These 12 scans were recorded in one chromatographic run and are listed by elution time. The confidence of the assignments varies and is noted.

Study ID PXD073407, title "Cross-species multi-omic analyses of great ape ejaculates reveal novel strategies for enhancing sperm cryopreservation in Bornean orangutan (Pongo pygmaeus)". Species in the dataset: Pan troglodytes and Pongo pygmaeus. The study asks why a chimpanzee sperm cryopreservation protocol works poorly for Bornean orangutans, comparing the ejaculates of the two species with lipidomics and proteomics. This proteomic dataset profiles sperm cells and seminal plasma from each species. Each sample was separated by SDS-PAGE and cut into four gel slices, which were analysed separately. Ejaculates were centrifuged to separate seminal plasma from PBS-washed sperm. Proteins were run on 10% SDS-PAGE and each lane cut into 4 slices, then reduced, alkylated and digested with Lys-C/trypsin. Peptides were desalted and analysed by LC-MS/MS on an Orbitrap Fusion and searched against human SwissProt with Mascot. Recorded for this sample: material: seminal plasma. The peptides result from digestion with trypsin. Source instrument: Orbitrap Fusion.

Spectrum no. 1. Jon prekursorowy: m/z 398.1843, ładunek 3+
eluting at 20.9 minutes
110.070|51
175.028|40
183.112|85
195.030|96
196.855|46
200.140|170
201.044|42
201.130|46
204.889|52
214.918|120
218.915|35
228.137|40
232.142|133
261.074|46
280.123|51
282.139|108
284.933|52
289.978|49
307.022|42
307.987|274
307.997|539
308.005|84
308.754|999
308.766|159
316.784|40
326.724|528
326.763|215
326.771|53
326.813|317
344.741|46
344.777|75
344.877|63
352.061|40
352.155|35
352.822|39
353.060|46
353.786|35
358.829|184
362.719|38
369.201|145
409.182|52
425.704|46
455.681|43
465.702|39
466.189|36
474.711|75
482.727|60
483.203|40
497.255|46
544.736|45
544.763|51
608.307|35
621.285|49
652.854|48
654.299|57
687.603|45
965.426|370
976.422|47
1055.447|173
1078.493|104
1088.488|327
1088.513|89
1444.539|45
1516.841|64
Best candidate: NLN(-nh3)QDQQHGR 0.25 or NLNQ(-nh3)DQQHGR 0.05 or NLNQDQ(-nh3)QHGR 0.05
The site of the modification is ambiguous.
Neutral mass: 1191.531 Da
Peak labels for the leading candidate: 232.142: y2; 369.201: y3; 497.255: y4; 965.426: y8; 483.203: y8 2+; 1078.493: y9; 228.137: b2; 425.704: y7-H2O 2+; 200.140: a2; 110.070: imm H

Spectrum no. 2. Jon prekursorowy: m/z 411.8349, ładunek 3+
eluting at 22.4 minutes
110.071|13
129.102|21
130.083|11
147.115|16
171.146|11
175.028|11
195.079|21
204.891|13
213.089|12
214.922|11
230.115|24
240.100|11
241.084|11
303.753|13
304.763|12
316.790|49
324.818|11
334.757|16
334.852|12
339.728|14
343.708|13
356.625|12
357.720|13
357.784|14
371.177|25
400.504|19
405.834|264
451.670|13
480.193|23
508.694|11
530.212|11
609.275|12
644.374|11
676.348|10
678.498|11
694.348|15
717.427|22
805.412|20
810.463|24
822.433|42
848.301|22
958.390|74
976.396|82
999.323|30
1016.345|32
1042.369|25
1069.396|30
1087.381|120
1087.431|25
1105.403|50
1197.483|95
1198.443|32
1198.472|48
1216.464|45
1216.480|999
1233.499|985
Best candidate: unassigned
Neutral mass: 1232.483 Da

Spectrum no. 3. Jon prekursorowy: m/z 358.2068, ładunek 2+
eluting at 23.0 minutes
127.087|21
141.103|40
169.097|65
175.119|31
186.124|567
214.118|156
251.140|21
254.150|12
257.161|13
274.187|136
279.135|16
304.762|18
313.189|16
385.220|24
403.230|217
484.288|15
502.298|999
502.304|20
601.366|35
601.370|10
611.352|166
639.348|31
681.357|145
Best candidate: GGVVLDR 0.65
Neutral mass: 714.399 Da
Peak labels: 175.119: y1; 403.230: y3; 502.298: y4; 601.366: y5; 214.118: b3; 313.189: b4; 385.220: y3-H2O; 484.288: y4-H2O; 186.124: a3

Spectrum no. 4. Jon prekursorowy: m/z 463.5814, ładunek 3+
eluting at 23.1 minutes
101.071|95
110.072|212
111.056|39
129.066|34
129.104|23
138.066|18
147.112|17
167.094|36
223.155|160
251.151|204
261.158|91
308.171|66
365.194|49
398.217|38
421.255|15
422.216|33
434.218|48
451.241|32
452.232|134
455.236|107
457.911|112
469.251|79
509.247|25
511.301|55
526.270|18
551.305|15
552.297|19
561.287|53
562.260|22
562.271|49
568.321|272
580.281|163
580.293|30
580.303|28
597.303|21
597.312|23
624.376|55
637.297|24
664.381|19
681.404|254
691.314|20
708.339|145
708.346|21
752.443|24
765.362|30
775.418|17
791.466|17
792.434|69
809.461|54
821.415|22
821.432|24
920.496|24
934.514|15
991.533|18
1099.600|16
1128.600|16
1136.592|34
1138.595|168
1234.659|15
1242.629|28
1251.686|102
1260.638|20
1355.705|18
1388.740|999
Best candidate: HLGGSQQLLH(cam)NK 0.75
Neutral mass: 1387.722 Da
Peak labels: 147.112: y1; 261.158: y2; 455.236: y3; 568.321: y4; 681.404: y5; 809.461: y6; 1138.595: y10; 1251.686: y11; 251.151: b2; 308.171: b3; 365.194: b4; 452.232: b5; 580.281: b6; 708.339: b7; 821.432: b8; 934.514: b9; 1128.600: b10; 1242.629: b11; 129.104: y1-H2O; 664.381: y5-NH3; 792.434: y6-NH3; 920.496: y7-NH3; 561.287: y10-NH3 2+; 1234.659: y11-NH3; 434.218: b5-H2O; 562.271: b6-H2O; 691.314: b7-NH3; 223.155: a2; 457.911: parent-NH3 3+; 1388.740: parent; 421.255: LLH(cam) internal; 422.216: LH(cam)N internal; 101.071: imm Q; 110.072: imm H

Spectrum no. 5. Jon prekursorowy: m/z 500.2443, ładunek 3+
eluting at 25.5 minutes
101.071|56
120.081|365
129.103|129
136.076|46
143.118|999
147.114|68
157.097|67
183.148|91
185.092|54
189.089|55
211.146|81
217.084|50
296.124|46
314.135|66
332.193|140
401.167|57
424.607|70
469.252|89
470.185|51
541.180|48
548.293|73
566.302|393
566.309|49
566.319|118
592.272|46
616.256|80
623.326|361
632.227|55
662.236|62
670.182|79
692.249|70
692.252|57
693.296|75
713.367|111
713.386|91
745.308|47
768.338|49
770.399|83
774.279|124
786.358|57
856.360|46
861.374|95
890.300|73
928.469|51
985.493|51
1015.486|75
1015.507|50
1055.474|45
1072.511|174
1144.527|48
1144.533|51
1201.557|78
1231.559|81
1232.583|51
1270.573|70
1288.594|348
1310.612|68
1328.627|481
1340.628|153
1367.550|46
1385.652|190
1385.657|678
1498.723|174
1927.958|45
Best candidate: LPSE(cam)SSQFPHGQK 0.55
Neutral mass: 1497.711 Da
Peak labels: 147.114: y1; 332.193: y3; 469.252: y4; 566.302: y5; 713.367: y6; 928.469: y8; 1015.486: y9; 1201.557: y10; 1288.594: y11; 1385.652: y12; 211.146: b2; 786.358: b7; 129.103: y1-H2O; 592.272: y10-H2O 2+; 1270.573: y11-H2O; 768.338: b7-H2O; 183.148: a2; 1498.723: parent; 101.071: imm Q; 120.081: imm F

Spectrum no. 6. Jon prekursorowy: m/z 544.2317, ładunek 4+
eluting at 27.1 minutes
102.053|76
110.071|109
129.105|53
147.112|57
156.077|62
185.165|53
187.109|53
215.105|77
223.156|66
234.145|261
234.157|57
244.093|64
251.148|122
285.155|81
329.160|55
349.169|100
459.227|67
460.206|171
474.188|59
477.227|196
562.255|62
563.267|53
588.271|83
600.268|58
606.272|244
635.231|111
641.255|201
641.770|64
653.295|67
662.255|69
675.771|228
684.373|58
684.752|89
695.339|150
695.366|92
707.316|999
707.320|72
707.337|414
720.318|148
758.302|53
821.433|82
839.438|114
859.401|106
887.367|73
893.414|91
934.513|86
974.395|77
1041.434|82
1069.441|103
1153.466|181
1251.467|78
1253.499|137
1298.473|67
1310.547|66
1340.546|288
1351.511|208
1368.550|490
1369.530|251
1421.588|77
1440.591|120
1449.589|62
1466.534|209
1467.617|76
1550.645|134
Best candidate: VDNALQSGNSQESVTEQDSK + a calcium ion in place of two protons (+37.947 Da) (site open) 0.40
Neutral mass: 2172.898 Da
Peak labels: 147.112: y1; 234.145: y2; 349.169: y3; 477.227: y4; 606.272: y5; 707.320: y6; 893.414: y8; 1368.550: b13; 1467.617: b14; 459.227: y4-H2O; 460.206: y4-NH3; 588.271: y5-H2O; 662.255: b6-NH3; 1351.511: b13-NH3; 1449.589: b14-H2O; 1550.645: b15-H2O

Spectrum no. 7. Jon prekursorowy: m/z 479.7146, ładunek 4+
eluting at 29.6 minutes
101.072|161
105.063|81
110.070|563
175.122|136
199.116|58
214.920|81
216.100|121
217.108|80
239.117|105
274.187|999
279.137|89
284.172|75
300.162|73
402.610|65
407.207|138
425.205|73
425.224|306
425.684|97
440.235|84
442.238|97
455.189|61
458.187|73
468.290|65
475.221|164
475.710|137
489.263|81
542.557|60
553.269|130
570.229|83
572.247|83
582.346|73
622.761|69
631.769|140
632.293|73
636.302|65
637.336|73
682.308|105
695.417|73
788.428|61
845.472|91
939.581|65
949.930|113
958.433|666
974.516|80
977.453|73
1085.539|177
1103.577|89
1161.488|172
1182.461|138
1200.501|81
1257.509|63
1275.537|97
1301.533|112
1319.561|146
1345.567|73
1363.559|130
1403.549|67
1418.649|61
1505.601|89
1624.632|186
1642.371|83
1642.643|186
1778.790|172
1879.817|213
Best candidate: unassigned
Neutral mass: 1914.829 Da

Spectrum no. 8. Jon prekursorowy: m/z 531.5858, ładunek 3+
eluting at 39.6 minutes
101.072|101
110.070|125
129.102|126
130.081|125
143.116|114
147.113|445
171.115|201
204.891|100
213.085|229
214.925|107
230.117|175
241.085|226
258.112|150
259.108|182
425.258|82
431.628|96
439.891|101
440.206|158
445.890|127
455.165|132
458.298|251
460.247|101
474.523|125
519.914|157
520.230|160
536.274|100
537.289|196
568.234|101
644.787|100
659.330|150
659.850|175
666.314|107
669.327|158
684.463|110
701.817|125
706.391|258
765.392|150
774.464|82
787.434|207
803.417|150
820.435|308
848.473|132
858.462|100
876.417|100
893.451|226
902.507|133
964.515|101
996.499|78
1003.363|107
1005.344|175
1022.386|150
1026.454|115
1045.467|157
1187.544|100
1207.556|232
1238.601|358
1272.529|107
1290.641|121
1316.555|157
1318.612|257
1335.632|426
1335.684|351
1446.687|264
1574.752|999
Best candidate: QEPGENSEILPTLK with a calcium ion in place of two protons (+37.947 Da) (unlocalised) 0.40
Neutral mass: 1591.736 Da
Peak labels: 147.113: y1; 458.298: y4; 684.463: y6; 1238.601: y11; 1335.632: y12; 445.890: y12 3+; 258.112: b2; 1022.386: b9; 129.102: y1-H2O; 1318.612: y12-NH3; 659.330: y12-H2O 2+; 1446.687: y13-H2O; 241.085: b2-NH3; 1005.344: b9-NH3; 1316.555: b12-NH3; 101.072: a1; 230.117: a2

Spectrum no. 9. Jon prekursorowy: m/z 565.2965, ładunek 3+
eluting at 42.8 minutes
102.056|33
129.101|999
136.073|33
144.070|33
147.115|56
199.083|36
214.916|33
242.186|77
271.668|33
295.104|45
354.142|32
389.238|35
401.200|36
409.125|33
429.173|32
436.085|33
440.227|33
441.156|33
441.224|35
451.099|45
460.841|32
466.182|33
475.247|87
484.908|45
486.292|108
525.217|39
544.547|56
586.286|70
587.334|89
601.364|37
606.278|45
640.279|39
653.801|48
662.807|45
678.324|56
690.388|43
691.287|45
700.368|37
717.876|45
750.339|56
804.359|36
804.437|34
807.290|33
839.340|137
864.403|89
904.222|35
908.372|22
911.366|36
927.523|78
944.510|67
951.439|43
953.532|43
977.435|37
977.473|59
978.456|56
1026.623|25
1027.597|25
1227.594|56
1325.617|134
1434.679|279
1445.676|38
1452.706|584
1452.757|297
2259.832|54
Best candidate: LKPQYLEELPGQLK with a calcium ion in place of two protons (+37.947 Da) (unlocalised) 0.90
Neutral mass: 1692.868 Da
Peak labels: 147.115: y1; 271.668: y5 2+; 951.439: y8; 1227.594: y10; 678.324: y11 2+; 1452.706: y12; 484.908: y12 3+; 242.186: b2; 1434.679: b12; 129.101: y1-H2O; 102.056: imm E; 136.073: imm Y

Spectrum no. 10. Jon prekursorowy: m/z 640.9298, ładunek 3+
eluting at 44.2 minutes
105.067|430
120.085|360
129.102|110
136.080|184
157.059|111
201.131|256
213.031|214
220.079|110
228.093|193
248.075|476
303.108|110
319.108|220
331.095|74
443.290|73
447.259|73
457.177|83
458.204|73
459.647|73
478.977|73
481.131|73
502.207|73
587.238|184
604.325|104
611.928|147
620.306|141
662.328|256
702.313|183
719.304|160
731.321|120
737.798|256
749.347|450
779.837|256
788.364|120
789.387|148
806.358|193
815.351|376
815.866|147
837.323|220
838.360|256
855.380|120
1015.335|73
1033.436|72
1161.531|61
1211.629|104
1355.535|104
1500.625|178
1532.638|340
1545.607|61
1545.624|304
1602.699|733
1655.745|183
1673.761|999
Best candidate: no peptide assigned
Neutral mass: 1919.768 Da

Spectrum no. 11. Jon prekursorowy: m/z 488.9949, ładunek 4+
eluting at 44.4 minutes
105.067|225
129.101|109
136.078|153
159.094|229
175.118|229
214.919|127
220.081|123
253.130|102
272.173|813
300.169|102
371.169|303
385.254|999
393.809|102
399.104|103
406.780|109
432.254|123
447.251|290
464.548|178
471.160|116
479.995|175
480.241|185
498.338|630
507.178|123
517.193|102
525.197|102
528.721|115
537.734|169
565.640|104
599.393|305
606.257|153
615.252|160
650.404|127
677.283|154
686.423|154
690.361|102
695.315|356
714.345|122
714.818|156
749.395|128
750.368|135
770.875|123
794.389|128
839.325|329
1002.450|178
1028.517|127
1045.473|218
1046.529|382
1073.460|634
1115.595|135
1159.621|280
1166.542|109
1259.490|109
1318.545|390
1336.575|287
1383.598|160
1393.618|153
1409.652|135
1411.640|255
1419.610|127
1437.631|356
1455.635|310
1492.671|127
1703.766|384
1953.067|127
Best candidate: unassigned
Neutral mass: 1951.950 Da

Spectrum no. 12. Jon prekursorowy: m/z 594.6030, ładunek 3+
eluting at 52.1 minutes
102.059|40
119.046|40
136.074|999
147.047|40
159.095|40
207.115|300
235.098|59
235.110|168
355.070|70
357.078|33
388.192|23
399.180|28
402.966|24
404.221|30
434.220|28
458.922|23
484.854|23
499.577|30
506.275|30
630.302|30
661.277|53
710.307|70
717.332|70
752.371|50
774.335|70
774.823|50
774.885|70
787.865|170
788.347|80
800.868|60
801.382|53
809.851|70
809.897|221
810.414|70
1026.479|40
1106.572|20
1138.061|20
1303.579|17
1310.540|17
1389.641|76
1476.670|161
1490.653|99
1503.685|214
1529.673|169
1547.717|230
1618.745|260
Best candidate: unidentified
Neutral mass: 1780.787 Da